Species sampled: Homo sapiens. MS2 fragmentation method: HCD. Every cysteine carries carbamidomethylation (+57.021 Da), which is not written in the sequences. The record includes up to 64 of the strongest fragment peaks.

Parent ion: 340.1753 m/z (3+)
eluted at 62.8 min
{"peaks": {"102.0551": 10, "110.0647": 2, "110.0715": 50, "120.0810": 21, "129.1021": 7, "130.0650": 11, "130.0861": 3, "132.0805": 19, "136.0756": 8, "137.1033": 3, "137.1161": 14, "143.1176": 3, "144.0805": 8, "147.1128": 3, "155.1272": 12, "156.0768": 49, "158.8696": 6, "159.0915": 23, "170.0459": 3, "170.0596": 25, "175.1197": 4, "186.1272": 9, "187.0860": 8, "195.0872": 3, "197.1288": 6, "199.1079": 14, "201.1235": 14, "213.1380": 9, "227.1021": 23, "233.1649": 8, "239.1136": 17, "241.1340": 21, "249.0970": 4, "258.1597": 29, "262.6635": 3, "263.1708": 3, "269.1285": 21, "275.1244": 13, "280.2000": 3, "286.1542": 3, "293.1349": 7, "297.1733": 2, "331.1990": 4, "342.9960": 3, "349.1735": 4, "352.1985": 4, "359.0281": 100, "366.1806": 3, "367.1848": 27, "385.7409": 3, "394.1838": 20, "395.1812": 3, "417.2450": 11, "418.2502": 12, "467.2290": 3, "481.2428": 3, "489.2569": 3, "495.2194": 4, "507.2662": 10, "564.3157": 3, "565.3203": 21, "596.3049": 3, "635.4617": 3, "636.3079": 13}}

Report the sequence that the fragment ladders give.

The precursor, m/z 340.1753 with charge state 3+, has neutral mass 1017.504 Da.

y series from the C-terminal end, starting value H2O + H+ (19.018):
y1 156.0768: +137.0590 = H
y2 293.1349: +137.0581 = H
y3 394.1838: +101.0489 = T
y4 507.2662: +113.0824 = L/I
y5 636.3079: +129.0417 = E
Last y -> MH+ (whole peptide): 382.20 = a stretch that the mass alone does not identify

Reading, N- to C-terminus: (382.20 Da)ELTHH (unresolved stretches are given as masses). L is written for L/I.

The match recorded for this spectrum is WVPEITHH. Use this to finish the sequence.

382.20 Da is WVP, whose residues add up to 382.200.
The peptide's calculated mass is 1017.503 Da.

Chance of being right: 0.99
Marked peaks: 110.0715 [H immonium] | 156.0768 [y1] | 258.1597 [a2] | 367.1848 [y6^2] | 159.0915 [W immonium] | 394.1838 [y3] | 275.1244 [y2-18] | 636.3079 [y5] | 507.2662 [y4] | 102.0551 [E immonium] | 293.1349 [y2] | 352.1985 [ITH internal] | 489.2569 [y4-18] | 286.1542 [b2] | 481.2428 [EITH internal]